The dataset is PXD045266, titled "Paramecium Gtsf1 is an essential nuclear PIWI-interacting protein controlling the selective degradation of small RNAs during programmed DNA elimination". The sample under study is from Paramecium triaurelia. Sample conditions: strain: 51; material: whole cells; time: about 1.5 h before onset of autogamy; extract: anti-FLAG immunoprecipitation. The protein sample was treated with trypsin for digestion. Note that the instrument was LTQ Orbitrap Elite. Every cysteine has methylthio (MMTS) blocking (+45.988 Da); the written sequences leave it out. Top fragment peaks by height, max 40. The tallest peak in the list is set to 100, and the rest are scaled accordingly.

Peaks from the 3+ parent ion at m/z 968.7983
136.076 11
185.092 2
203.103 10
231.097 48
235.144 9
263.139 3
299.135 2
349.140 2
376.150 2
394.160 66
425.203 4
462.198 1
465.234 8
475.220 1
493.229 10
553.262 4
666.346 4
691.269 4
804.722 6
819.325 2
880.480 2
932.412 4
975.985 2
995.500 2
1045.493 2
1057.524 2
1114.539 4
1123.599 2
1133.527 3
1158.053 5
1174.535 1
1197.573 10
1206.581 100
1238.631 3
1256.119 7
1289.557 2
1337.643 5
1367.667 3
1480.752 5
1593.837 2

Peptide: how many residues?
Peptide length = 24 residues.

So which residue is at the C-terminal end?
K, that is, lysine.

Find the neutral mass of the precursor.
Neutral mass: 2903.373 Da; formula: (m/z − 1.00728) × 3.

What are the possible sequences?
TEYVPSNYNDQILEDQDTILKYDK
Certainty: 99%

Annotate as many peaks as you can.
y3 (425.20), y9 (1123.60), y10 (1238.63), y11 (1367.67), y12 (1480.75), y13 (1593.84), y16++ (975.99), y17++ (1057.52), y18++ (1114.54), y19++ (1158.05), y20++ (1206.58), y21++ (1256.12), y22++ (1337.64), b2 (231.10), b3 (394.16), b4 (493.23), y20-H2O++ (1197.57), b3-H2O (376.15), b4-H2O (475.22), a2 (203.10), a4 (465.23), int(PS) (185.09), int(YV-CO) (235.14), int(YV) (263.14), int(PSN) (299.14), int(PSNY) (462.20), int(PSNYND) (691.27), Y immonium (136.08)

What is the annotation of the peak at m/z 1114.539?
The peak at m/z 1114.539 is the ion y18++, which here means the last 18 residues (NYNDQILEDQDTILKYDK), charge 2+.

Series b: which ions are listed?
b2, b3 and b4.

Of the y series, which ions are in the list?
y3, y9, y10, y11, y12, y13, y16, y17, y18, y19, y20, y21 and y22.